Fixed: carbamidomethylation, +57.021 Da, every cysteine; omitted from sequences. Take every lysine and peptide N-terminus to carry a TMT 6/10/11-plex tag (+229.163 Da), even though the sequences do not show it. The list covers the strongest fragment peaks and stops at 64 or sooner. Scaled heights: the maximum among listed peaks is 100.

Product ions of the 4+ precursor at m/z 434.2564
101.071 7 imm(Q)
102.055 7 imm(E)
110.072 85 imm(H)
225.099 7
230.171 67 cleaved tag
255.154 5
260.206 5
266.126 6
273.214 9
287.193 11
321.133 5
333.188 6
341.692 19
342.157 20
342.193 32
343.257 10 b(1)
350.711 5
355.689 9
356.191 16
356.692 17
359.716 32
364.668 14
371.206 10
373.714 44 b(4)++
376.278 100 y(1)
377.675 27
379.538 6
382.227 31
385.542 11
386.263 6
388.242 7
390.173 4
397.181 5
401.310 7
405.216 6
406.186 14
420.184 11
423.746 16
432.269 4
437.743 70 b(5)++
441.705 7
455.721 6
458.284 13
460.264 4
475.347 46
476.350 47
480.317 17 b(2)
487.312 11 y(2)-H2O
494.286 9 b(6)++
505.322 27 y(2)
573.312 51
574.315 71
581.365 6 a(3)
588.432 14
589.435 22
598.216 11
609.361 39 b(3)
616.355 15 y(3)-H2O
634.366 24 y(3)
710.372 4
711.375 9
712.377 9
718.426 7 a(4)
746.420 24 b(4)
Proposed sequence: LHEHQLIEEK
Reliability: 0.99
PTMs: only the fixed ones
Monoisotopic mass: 1732.9878 Da
Backbone bonds with an ion: 9 of 9
Source protein: Transcriptional regulator, PadR-like family (Dhaf_0838, B8FX15)
Species: Desulfitobacterium hafniense
Measured neutral mass: 1732.996 Da

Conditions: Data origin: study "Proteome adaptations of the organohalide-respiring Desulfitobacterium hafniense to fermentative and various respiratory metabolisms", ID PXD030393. Sample species: Desulfitobacterium hafniense DCB-2. The sample: strain: DCB-2; material: cells; extract: OFF-Gel peptide fraction; fraction: 05. Proteins were proteolysed with trypsin. Fragmentation: HCD; instrument: Orbitrap Fusion Lumos.